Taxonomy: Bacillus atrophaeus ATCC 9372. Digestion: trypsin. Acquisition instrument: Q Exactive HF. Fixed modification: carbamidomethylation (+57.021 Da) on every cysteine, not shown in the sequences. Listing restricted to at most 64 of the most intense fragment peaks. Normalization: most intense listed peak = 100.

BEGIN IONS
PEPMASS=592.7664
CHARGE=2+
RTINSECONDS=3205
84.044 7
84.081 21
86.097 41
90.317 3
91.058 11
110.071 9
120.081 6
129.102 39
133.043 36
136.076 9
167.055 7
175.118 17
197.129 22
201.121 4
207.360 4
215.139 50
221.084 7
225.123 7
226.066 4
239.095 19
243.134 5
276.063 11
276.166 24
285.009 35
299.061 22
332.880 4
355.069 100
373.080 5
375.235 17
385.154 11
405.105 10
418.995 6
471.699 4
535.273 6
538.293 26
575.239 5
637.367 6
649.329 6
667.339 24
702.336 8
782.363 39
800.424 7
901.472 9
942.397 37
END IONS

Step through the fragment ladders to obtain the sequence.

The 2+ precursor at m/z 592.7664 corresponds to a neutral mass of 1183.518 Da.

Reading the y ions from the C-terminus, with water plus a proton (19.018) as the start:
y1 175.118: +156.100 = R
y2 276.166: +101.048 = T
y3 375.235: +99.069 = V
y4 538.293: +163.058 = Y
y5 667.339: +129.046 = E
y6 782.363: +115.024 = D
y7 942.397: +160.034 = C(+57.02)
Beyond the last y ion, up to the whole peptide (MH+): 242.13 = a gap consistent with E + L/I, or K + N

Result: [242.13 Da]CDEYVTR, incomplete where a mass is shown.

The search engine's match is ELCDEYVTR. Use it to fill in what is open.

242.13 = EL (calculated 242.127)
Whole peptide: calculated 1183.518 Da, measured 1183.518.

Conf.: 99%
Peak annotations: y1 +R = 175.118 | y2 +T = 276.166 | y3 +V = 375.235 | y4 +Y = 538.293 | y5 +E = 667.339 | y6 +D = 782.363 | y7 +C = 942.397 | y7++ = 471.699 | b2 +EL = 243.134 | y5-H2O = 649.329 | b2-H2O = 225.123 | b3-H2O = 385.154 | a2 = 215.139 | internal-VT = 201.121 | internal-CD = 276.063 | internal-CDE = 405.105 | immonium E-H2O = 84.044 | immonium L/I = 86.097 | immonium C(cam) = 133.043 | immonium Y = 136.076